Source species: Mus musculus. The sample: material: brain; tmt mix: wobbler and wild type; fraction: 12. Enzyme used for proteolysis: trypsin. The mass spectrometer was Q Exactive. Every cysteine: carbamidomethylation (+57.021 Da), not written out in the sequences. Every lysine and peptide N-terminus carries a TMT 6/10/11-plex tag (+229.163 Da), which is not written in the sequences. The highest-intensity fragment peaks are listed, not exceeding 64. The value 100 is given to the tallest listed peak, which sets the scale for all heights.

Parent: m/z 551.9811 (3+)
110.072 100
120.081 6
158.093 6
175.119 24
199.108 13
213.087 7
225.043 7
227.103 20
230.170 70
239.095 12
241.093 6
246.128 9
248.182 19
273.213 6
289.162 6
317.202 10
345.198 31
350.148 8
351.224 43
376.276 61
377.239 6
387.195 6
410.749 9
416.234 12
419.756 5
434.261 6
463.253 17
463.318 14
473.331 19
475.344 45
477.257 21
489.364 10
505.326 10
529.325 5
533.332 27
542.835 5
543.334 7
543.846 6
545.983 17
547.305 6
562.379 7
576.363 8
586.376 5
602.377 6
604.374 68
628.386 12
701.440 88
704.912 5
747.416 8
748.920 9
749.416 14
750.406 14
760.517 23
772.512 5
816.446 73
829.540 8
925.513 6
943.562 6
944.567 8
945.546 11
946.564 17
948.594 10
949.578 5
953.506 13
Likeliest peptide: FGVAPDHPEVK [very high, 99%]
Modified residues: only the fixed ones
Molecular formula: C71[13C]8H122N16[15N]2O20
Theoretical neutral mass: 1652.9292 Da
Matched intensity: 57%
Backbone bonds with an ion: 7 of 10
Labelled peaks:
110.072  imm H
701.440  y4
816.446  b6
230.170  intact tag
376.276  y1
475.344  y2
351.224  y4(2+)
533.332  b3
477.257  b7(2+)
227.103  int. PE
545.983  p-H2O(3+)
199.108  int. PE-CO
953.506  b7
410.749  y5-H2O(2+)
350.148  int. PDH
213.087  int. PD
434.261  b2
377.239  b1
120.081  imm F
925.513  a7
586.376  y3-H2O
419.756  y5(2+)